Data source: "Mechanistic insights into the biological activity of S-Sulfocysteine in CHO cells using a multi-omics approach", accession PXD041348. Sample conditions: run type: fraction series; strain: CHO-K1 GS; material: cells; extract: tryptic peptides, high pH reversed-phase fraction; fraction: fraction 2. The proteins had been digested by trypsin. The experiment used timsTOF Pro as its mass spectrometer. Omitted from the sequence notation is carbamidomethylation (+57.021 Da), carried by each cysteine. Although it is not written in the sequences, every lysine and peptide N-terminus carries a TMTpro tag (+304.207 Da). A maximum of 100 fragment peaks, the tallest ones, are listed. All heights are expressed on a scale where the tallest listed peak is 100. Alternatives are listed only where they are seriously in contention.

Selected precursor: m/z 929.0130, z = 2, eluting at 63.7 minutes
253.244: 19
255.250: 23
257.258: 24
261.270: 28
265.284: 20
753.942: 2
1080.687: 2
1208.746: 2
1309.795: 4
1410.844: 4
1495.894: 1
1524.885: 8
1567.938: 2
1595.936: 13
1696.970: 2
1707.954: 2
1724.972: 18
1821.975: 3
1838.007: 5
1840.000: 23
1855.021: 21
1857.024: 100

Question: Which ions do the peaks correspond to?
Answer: b4 = 1080.687 | b5 = 1208.746 | b6 = 1309.795 | b7 = 1410.844 | b8 = 1524.885 | b9 = 1595.936 | b10 = 1724.972 | b8-H2O++ = 753.942 | a10 = 1696.970 | precursor = 1857.024

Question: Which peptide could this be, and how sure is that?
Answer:
#1 KTELQTTNAEN (0.99)